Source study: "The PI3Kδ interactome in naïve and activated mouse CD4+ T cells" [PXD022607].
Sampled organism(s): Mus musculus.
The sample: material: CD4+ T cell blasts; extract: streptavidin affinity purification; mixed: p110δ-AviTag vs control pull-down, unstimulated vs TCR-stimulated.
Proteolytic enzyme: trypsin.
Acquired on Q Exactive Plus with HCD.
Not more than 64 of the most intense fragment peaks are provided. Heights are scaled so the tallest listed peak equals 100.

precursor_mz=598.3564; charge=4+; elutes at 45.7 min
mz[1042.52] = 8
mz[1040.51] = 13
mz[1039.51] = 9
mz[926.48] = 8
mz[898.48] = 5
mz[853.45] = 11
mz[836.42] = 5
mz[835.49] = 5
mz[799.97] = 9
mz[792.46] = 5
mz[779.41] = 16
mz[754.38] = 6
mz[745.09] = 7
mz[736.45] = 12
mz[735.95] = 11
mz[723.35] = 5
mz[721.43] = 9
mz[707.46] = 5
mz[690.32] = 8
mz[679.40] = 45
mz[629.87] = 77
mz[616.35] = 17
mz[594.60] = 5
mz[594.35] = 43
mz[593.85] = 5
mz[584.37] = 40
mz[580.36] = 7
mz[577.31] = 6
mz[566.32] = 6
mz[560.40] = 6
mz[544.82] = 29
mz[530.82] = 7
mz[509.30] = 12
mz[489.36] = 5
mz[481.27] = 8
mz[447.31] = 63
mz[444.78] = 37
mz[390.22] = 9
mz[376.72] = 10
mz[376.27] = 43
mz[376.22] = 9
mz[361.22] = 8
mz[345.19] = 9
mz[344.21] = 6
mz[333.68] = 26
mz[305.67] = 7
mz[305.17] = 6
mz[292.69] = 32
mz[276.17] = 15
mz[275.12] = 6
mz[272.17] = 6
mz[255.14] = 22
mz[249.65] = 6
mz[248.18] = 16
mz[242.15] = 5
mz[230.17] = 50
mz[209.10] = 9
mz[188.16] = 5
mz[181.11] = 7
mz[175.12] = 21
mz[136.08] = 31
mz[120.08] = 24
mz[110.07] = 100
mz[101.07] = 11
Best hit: [TMT6plex]-SK[TMT6plex]VDEAVAVLQAHHAK[TMT6plex] (confidence 0.99)
Calculated monoisotopic mass: 2389.4050 Da
Error: -3.6 ppm
Explained intensity: 62%
Backbone bonds with an ion: 12 of 15
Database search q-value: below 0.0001
Protein match: Polyadenylate-binding protein (Pabpc4, Q6PHQ9)
Taxon: Mus musculus
Observed mass: 2389.396 Da
Stretches of unproven order: S1-D4
Assignments:
mz[1042.52] = 8 "unassigned"
mz[1040.51] = 13 "unassigned"
mz[1039.51] = 9 "unassigned"
mz[926.48] = 8 "unassigned"
mz[898.48] = 5 "unassigned"
mz[853.45] = 11 "unassigned"
mz[836.42] = 5 "unassigned"
mz[835.49] = 5 "b12²⁺"
mz[799.97] = 9 "b11²⁺"
mz[792.46] = 5 "y5"
mz[779.41] = 16 "unassigned"
mz[754.38] = 6 "unassigned"
mz[745.09] = 7 "unassigned"
mz[736.45] = 12 "b10²⁺ isotope"
mz[735.95] = 11 "b10²⁺"
mz[723.35] = 5 "unassigned"
mz[721.43] = 9 "y4"
mz[707.46] = 5 "unassigned"
mz[690.32] = 8 "unassigned"
mz[679.40] = 45 "b9²⁺"
mz[629.87] = 77 "b8²⁺"
mz[616.35] = 17 "unassigned"
mz[594.60] = 5 "unassigned"
mz[594.35] = 43 "b7²⁺"
mz[593.85] = 5 "precursor-H2O⁴⁺"
mz[584.37] = 40 "y3"
mz[580.36] = 7 "unassigned"
mz[577.31] = 6 "unassigned"
mz[566.32] = 6 "unassigned"
mz[560.40] = 6 "unassigned"
mz[544.82] = 29 "b6²⁺"
mz[530.82] = 7 "unassigned"
mz[509.30] = 12 "b5²⁺"
mz[489.36] = 5 "unassigned"
mz[481.27] = 8 "unassigned"
mz[447.31] = 63 "y2"
mz[444.78] = 37 "b4²⁺"
mz[390.22] = 9 "unassigned"
mz[376.72] = 10 "unassigned"
mz[376.27] = 43 "y1"
mz[376.22] = 9 "unassigned"
mz[361.22] = 8 "y4²⁺"
mz[345.19] = 9 "unassigned"
mz[344.21] = 6 "unassigned"
mz[333.68] = 26 "unassigned"
mz[305.67] = 7 "unassigned"
mz[305.17] = 6 "unassigned"
mz[292.69] = 32 "y3²⁺"
mz[276.17] = 15 "unassigned"
mz[275.12] = 6 "int. HH"
mz[272.17] = 6 "unassigned"
mz[255.14] = 22 "unassigned"
mz[249.65] = 6 "unassigned"
mz[248.18] = 16 "unassigned"
mz[242.15] = 5 "int. LQ"
mz[230.17] = 50 "whole tag"
mz[209.10] = 9 "int. AH"
mz[188.16] = 5 "unassigned"
mz[181.11] = 7 "int. AH-CO"
mz[175.12] = 21 "unassigned"
mz[136.08] = 31 "unassigned"
mz[120.08] = 24 "unassigned"
mz[110.07] = 100 "imm H"
mz[101.07] = 11 "imm Q"